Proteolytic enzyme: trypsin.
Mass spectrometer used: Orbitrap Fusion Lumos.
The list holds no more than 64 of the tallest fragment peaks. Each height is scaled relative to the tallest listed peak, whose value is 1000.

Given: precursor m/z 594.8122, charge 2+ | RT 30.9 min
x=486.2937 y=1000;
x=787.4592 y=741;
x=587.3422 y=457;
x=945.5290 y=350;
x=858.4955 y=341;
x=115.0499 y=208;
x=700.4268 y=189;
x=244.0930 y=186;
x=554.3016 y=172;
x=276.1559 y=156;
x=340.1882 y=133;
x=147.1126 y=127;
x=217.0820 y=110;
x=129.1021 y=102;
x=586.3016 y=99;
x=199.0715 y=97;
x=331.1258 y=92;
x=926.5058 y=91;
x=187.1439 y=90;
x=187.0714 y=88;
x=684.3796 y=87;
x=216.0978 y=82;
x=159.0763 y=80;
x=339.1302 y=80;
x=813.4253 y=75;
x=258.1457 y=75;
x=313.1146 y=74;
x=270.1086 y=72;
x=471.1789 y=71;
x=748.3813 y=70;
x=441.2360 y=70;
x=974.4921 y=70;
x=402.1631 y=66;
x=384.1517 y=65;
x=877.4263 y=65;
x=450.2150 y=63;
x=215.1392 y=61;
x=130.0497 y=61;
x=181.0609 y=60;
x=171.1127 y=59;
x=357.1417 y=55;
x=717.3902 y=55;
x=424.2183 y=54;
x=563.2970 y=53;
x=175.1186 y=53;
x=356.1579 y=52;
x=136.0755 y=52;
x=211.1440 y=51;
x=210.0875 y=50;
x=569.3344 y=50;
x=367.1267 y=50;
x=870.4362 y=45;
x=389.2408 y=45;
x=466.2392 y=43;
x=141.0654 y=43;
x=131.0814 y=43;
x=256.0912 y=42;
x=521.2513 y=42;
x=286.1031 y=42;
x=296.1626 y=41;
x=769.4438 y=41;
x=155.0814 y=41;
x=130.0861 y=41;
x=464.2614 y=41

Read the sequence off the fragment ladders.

The precursor's neutral mass is 1187.610 Da, given m/z 594.8122 and charge 2+.

Starting from water plus a proton (19.018), the y series reads from the C-terminus:
y1 147.1126: +128.0948 = K
y2 276.1559: +129.0433 = E
y3 389.2408: +113.0849 = L/I
y4 486.2937: +97.0529 = P
y5 587.3422: +101.0485 = T
y6 700.4268: +113.0846 = L/I
y7 787.4592: +87.0324 = S
y8 858.4955: +71.0363 = A
y9 945.5290: +87.0335 = S
How far from the last y ion to MH+? 243.09 = a gap that could be D + Q, or E + N, or G + W

From the N-terminus, the b series, with one proton (1.007) as its origin:
b? 115.0499: +114.0426 = tentatively N, or G + G
b? 244.0930: +129.0431 = E
b? 331.1258: +87.0328 = S
b? 402.1631: +71.0373 = A

Result: <gap 114.0426>ESASLTPLEK, incomplete where a mass is shown. Any L could be I.

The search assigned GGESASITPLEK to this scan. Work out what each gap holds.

GG weighs 114.043, for the gap of 114.0426.
Total: 1187.603 Da calculated, 1187.610 Da from the precursor.

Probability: 99%
Peaks accounted for: 147.11 -> y1, 276.16 -> y2, 389.24 -> y3, 486.29 -> y4, 587.34 -> y5, 700.43 -> y6, 787.46 -> y7, 858.50 -> y8, 945.53 -> y9, 115.05 -> b2, 244.09 -> b3, 331.13 -> b4, 402.16 -> b5, 129.10 -> y1-H2O, 130.09 -> y1-NH3, 258.15 -> y2-H2O, 569.33 -> y5-H2O, 769.44 -> y7-H2O, 464.26 -> y9-H2O++, 313.11 -> b4-H2O, 384.15 -> b5-H2O, 216.10 -> a3, 586.30 -> precursor-NH3++, 131.08 -> int(SA-CO), 141.07 -> int(SA-H2O), 159.08 -> int(SA), 187.07 -> int(GE), 187.14 -> int(IT-CO), 199.07 -> int(ES-H2O), 211.14 -> int(PL), 215.14 -> int(IT), 217.08 -> int(ES), 340.19 -> int(PLE), 441.24 -> int(TPLE)